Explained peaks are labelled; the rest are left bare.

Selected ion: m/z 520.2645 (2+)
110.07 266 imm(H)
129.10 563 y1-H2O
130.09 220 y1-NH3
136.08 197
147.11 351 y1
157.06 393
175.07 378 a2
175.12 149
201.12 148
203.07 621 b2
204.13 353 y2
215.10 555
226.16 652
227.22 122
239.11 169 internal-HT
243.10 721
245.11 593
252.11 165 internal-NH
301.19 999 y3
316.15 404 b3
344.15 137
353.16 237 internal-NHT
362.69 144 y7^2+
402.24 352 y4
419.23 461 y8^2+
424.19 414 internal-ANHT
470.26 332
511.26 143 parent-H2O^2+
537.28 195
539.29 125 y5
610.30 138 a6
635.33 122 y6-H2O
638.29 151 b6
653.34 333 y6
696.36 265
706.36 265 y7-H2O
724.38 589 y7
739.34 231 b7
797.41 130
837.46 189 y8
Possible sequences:
1) SDLANHTPGK [almost certain, 99%]
Modified residues: none; Monoisotopic mass: 1038.5094 Da; Error: +4.8 ppm; Backbone bonds with an ion: 8 of 9; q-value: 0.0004; Organism: Danio rerio; Neutral mass: 1038.514 Da; Termini: one end was not made by the enzyme; Stretches of unproven order: S1-D2

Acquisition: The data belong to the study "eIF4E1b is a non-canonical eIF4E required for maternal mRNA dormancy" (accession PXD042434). This one is from Danio rerio. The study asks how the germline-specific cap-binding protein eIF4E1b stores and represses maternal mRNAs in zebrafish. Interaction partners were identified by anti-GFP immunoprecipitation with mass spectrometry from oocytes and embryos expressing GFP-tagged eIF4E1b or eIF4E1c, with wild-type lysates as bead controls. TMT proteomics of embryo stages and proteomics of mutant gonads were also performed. The proteins had been digested by trypsin. Fragmentation mode: HCD.